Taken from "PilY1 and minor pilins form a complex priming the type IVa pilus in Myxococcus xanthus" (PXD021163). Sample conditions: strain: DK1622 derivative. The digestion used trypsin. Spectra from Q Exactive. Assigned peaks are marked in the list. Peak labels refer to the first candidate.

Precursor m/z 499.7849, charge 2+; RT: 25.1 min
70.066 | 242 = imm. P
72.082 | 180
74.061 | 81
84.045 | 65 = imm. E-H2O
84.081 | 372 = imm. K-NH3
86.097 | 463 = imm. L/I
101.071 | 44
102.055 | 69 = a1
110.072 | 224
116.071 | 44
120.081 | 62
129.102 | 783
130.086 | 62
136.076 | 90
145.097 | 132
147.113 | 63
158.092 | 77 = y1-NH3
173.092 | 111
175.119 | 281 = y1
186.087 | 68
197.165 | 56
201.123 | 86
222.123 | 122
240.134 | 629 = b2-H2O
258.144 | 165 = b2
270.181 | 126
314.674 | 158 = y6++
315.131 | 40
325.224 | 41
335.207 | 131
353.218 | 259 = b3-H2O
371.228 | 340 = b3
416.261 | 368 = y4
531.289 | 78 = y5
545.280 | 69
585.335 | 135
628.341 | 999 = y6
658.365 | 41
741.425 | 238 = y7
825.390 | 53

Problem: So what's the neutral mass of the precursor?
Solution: Taking the proton mass 1.00728 off the m/z and then multiplying by 2 gives 997.555 Da.

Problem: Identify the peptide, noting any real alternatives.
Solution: EKLPDGLAR
Certainty: 99%

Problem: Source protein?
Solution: Aminopeptidase (MXAN_1197, Q1DD17), residues 205 to 213.

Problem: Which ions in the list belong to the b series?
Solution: b2 and b3.

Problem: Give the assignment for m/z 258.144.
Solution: m/z 258.144 represents b2, namely the first 2 residues (EK), charge 1+.